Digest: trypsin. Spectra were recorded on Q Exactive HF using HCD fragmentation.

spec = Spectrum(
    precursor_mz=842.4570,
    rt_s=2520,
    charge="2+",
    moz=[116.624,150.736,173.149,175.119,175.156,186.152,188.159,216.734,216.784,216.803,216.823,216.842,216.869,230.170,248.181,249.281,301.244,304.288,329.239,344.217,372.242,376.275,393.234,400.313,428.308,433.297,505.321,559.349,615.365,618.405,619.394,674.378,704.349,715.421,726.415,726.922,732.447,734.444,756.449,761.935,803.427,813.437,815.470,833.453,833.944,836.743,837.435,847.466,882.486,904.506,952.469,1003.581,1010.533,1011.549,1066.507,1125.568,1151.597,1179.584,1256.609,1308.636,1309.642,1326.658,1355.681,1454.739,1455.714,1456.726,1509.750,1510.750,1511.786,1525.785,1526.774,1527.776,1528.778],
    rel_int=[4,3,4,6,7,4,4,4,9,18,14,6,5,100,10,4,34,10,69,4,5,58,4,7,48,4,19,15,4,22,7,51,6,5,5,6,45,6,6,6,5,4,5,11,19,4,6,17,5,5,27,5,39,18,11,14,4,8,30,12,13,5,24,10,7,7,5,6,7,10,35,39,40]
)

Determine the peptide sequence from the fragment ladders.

With a charge of 2+, the precursor at m/z 842.4570 amounts to 1682.899 Da as a neutral molecule.

We read the y series from the C-terminus, starting from water plus a proton (19.018):
y1 376.275: +357.257 = K(+229.16)
y2 505.321: +129.046 = E
y3 618.405: +113.084 = L/I
y4 732.447: +114.042 = N
y5 847.466: +115.019 = a mass that would fit D
y6 1010.533: +163.067 = Y
y7 1125.568: +115.035 = D
y8 1256.609: +131.041 = M
y9 1355.681: +99.072 = V
The last y ion falls 328.23 short of MH+, which corresponds to V with the terminal +229.16

b series from the N-terminal end, starting value H+ (1.007):
b1 329.239: +328.232 = V with the terminal +229.16
b2 428.308: +99.069 = V
b3 559.349: +131.041 = M
b4 674.378: +115.029 = D
b5 837.435: +163.057 = Y
b6 952.469: +115.034 = a mass that would fit D
b7 1066.507: +114.038 = N
b8 1179.584: +113.077 = L/I
b9 1308.636: +129.052 = E
From the last b ion to the whole peptide (MH+ - H2O): 357.26 = K(+229.16)

Result: [TMT6plex]-VVMDY[115.034 Da]NLEK[TMT6plex], incomplete where a mass is shown. Each L may be isoleucine.

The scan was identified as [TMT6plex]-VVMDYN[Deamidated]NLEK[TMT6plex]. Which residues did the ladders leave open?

N[Deamidated] weighs 115.027, for the gap of 115.034.
Total: 1682.896 Da calculated, 1682.899 Da from the precursor.

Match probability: 0.99
Ion assignments: 230.170 -> tag ion; 301.244 -> a1; 329.239 -> b1; 376.275 -> y1; 400.313 -> a2; 428.308 -> b2; 505.321 -> y2; 559.349 -> b3; 618.405 -> y3; 674.378 -> b4; 715.421 -> y4-NH3; 732.447 -> y4; 833.453 -> precursor-H2O²⁺; 833.944 -> precursor-NH3²⁺; 837.435 -> b5; 847.466 -> y5; 952.469 -> b6; 1010.533 -> y6; 1066.507 -> b7; 1125.568 -> y7; 1151.597 -> a8; 1179.584 -> b8; 1256.609 -> y8; 1308.636 -> b9; 1309.642 -> b9+i; 1355.681 -> y9